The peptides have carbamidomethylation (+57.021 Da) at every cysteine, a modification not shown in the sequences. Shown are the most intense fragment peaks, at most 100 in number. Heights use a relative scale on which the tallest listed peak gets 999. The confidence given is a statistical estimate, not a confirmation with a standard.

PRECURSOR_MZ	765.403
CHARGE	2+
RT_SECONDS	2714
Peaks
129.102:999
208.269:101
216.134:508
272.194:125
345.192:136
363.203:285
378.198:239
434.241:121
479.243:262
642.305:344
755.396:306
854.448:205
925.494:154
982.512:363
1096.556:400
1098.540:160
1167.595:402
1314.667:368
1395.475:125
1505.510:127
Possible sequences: {"SKFANGAVIYTSSGK": 0.99}
Modified residues: none | Calculated monoisotopic mass: 1528.7886 Da | Intensity explained: 89% | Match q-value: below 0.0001 | Source protein: Malonate-semialdehyde dehydrogenase (iolA, A0ABN3Z6U2) | Residues: 408-422 | Taxon: Bacillus atrophaeus
Interpreted peaks: 129.102 = y1-H2O, 216.134 = b2, 1167.595 = y12, 1096.556 = y11, 1314.667 = y13, 982.512 = y10, 642.305 = y6, 755.396 = y7, 363.203 = b3, 479.243 = y5, 378.198 = y4, 854.448 = y8, 925.494 = y9, 345.192 = b3-H2O, 434.241 = b4

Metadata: The origin of the sample is Bacillus atrophaeus ATCC 9372. Recorded for this sample: strain: ATCC 9372; material: spores; extract: SDS-PAGE single band, trypsin digest. Digestion: trypsin. MS used: Q Exactive HF.